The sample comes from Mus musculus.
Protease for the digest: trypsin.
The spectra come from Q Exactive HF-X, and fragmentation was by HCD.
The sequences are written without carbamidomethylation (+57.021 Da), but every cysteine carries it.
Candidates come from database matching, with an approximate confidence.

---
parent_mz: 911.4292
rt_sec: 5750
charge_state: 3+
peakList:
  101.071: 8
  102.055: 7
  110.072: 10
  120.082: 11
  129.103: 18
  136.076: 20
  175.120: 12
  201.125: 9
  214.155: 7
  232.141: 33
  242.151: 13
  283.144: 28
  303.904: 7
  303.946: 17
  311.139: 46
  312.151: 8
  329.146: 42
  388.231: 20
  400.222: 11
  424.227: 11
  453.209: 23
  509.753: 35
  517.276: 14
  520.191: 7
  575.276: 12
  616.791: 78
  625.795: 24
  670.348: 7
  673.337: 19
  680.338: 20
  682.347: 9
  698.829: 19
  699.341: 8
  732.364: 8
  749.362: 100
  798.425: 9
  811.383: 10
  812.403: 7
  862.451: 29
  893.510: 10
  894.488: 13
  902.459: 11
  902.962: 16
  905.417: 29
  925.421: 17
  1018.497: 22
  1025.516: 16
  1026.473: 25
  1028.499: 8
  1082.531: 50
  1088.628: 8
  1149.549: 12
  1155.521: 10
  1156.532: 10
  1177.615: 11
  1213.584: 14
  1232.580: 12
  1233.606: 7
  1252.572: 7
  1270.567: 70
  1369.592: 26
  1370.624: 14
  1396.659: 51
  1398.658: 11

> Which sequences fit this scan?
#1 HAHLTDTEIMTLVDETNMYEGVGR [near certain, 99%]

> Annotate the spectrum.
{"b11-H2O^2": 616.791, "b23-H2O^2": 1270.567, "b9^2": 509.753, "y2": 232.141, "b8": 905.417, "y12": 1369.592, "y9": 1026.473, "b11^2": 625.795, "b8^2": 453.209, "b9": 1018.497, "immonium Y": 136.076, "y6": 680.338, "y4": 388.231, "b12-H2O^2": 673.337, "y8": 925.421, "y5": 517.276, "y1": 175.120, "b10^2": 575.276, "b10": 1149.549, "b11-H2O": 1232.580, "y10 13C": 1156.532, "immonium H": 110.072, "y7": 811.383, "y10": 1155.521, "b12^2": 682.347, "immonium E": 102.055}

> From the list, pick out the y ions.
y1, y2, y4, y5, y6, y7, y8, y9, y10 and y12.

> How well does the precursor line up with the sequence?
The error is +2.8 ppm relative to the theoretical m/z of 911.4267.

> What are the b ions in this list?
b8, b9, b10, b11 and b12.

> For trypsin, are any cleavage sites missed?
No, none.